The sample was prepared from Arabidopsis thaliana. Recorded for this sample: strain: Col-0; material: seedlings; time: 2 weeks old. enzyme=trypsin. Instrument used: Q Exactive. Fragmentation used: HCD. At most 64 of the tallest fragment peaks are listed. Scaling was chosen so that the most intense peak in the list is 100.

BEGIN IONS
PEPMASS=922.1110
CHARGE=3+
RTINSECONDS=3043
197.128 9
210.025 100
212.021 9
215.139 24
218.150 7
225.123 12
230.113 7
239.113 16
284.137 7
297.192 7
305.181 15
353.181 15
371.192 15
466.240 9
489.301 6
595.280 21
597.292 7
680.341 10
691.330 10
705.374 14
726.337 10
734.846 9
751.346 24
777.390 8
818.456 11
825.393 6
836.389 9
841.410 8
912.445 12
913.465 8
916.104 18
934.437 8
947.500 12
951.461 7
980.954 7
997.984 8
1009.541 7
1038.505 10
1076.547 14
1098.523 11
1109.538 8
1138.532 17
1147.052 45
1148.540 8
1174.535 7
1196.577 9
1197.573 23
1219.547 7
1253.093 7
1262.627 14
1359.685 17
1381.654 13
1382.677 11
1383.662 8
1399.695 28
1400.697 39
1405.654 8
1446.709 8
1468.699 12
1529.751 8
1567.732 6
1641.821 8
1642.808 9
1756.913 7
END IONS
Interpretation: none found
Precursor neutral mass: 2763.311 Da